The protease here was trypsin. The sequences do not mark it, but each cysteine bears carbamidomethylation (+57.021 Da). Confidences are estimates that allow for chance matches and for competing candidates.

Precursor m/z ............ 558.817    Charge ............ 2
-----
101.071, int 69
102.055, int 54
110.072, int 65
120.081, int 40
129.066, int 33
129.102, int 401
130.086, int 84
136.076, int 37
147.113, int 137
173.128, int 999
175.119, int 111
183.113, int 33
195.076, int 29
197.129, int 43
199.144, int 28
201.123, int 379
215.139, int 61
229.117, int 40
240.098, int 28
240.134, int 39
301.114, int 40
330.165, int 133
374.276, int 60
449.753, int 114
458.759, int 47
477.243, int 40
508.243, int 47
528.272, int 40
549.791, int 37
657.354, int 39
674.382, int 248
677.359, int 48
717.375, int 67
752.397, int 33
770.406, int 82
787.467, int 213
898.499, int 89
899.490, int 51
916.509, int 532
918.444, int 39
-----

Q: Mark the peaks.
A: y1 = 147.113 | y3 = 374.276 | y6 = 674.382 | y7 = 787.467 | y8 = 916.509 | y8^2 = 458.759 | b2 = 201.123 | b3 = 330.165 | y1-18 = 129.102 | y1-17 = 130.086 | y6-17 = 657.354 | y8-18 = 898.499 | y8-17 = 899.490 | y8-18^2 = 449.753 | b2-18 = 183.113 | a2 = 173.128 | int VE = 229.117 | int NGE = 301.114 | immonium E = 102.055

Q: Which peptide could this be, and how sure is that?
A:
1. TVEINGEKVK, very strong, 99%

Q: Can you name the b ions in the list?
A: b2 and b3.

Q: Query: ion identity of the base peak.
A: The m/z 173.128 peak is a2, meaning the first 2 residues (TV), charge 1+, minus CO.

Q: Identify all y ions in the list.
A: y1, y3, y6, y7 and y8.

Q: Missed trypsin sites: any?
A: The number of missed sites is 1: after K8.